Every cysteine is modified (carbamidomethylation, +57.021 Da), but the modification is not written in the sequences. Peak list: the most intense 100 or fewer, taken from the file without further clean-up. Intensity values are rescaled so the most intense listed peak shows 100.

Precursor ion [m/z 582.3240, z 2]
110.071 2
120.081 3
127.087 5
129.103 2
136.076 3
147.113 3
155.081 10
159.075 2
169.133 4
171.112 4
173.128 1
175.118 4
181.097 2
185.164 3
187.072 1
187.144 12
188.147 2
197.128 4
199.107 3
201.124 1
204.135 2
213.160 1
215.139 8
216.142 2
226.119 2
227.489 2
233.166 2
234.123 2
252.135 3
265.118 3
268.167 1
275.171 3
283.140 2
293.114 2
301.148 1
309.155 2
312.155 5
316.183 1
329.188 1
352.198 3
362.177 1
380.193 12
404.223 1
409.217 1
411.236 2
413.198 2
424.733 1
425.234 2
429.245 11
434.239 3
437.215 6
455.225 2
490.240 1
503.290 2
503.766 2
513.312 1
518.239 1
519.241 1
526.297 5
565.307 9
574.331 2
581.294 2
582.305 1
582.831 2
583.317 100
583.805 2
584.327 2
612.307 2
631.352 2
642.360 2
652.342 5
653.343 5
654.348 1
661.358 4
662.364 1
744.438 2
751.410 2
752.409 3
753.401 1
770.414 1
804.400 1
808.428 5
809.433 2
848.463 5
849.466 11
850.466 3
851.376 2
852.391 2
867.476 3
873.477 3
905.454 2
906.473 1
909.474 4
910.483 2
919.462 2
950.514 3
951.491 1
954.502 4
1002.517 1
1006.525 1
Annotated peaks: 175.118 [y1]; 409.217 [y3]; 652.342 [y6]; 751.410 [y7]; 848.463 [y8]; 424.733 [y8++]; 215.139 [b2]; 316.183 [b3]; 197.128 [b2-H2O]; 187.144 [a2]; 136.076 [Y immonium]; 188.147 [a2 isotope]; 216.142 [b2 isotope]
Sequence: TLTPVATAYAR
Confidence: 99%
Modifications: none
Formula: C52H86N14O16
Calculated mass: 1162.6346 Da
Mass error: -1.0 ppm
Backbone bonds with an ion: 6 of 10
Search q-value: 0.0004
Protein's organism: Bos taurus
Observed mass: 1162.633 Da
Further peaks fit a co-eluting peptide: ASPTFSSALQR (2+, m/z 582.80): 159.075 [b2]; 574.331 [y5]; 661.358 [y6]; 808.428 [y7]; 909.474 [y8]; 1006.525 [y9]

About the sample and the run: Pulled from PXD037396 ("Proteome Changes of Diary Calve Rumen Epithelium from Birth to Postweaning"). The sample was sourced from Bos taurus. Conditions of this sample: strain: Holstein; material: rumen epithelium. The sample was digested using trypsin. The fragmentation method was HCD, and the measurements were made on Q Exactive HF.